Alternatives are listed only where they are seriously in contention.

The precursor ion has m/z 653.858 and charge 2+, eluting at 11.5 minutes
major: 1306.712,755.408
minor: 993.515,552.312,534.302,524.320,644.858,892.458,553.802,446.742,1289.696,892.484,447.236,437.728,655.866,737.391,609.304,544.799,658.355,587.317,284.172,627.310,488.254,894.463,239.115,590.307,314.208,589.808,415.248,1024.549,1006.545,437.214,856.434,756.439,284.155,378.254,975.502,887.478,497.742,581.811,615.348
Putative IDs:
1. SLITHPATTTHK - 0.99
Mods: none | Elemental formula: C57H95N17O18 | Calculated monoisotopic mass: 1305.7041 Da | Matched intensity: 86% | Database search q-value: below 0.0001 | Protein: O-succinylhomoserine sulfhydrylase (metZ, Q57F53) | Location: 345-356 | Organism: Brucella abortus | Measured neutral mass: 1305.701 Da | Residues whose order the peaks leave open: S1-L2, H11-K12
Fragment ions:
* 284.172 = y2
* 314.208 = b3
* 415.248 = b4
* 437.728 = y8-H2O++
* 446.742 = y8++
* 488.254 = y9-H2O++
* 524.320 = a5
* 534.302 = b5-H2O
* 544.799 = y10-H2O++
* 552.312 = b5
* 553.802 = y10++
* 587.317 = y5
* 609.304 = int(PATTTH)
* 644.858 = parent-H2O++
* 658.355 = y6
* 737.391 = y7-H2O
* 755.408 = y7
* 892.458 = y8
* 975.502 = y9-H2O
* 993.515 = y9
* 1306.712 = parent

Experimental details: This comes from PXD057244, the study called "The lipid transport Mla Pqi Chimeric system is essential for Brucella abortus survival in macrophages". The biological material was derived from Brucella abortus. Conditions of this sample: material: cell lysate; extract: Strep-tag affinity pull-down of MpcA (MagStrep XT beads). Proteolysis: trypsin. For these measurements the instrument was timsTOF Pro.